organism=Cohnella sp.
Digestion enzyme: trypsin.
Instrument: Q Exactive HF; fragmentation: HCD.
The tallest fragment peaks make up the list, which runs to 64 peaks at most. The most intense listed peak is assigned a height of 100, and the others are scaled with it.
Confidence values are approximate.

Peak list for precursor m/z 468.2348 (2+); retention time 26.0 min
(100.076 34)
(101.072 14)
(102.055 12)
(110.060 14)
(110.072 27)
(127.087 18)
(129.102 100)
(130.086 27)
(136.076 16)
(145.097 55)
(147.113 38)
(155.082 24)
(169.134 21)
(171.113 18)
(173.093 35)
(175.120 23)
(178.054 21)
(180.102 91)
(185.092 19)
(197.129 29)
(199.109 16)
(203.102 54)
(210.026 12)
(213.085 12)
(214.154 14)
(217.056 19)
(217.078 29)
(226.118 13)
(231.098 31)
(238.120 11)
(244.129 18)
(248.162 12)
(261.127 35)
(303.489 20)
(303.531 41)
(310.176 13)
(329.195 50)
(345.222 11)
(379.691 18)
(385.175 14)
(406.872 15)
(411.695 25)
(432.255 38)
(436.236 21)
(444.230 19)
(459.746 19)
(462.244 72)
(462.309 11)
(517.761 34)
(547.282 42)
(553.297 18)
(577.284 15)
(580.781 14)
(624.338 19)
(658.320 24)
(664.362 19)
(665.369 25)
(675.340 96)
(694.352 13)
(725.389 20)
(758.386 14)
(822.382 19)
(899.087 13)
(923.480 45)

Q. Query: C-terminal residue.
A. That is arginine (R).

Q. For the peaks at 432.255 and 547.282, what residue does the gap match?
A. Gap of 115.027 observed, consistent with residue mass 115.027 for aspartate (D).

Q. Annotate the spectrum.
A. 175.120 = y1 +R; 345.222 = y3 +GL; 432.255 = y4 +S; 547.282 = y5 +D; 675.340 = y6 +Q; 822.382 = y7 +M[Oxidation]; 411.695 = y7(2+); 261.127 = b2 +LM[Oxidation]; 658.320 = y6-NH3; 379.691 = y7-CH4SO(2+); 197.129 = b2-CH4SO; 436.236 = parent-CH4SO(2+); 101.072 = imm(Q)

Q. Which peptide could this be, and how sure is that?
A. LM[Oxidation]QDSGLR
Chance of being right: 99%
Lower-ranked matches: none found

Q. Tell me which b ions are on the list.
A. b2.

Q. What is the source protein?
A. Glutamine synthetase (glnA, A0ABT6TCY0, Cohnella hashimotonis), residues 198 to 205.

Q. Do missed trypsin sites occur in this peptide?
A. None were missed.

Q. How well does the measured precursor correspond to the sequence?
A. The m/z calculates to 468.2344, so the error is +0.9 ppm.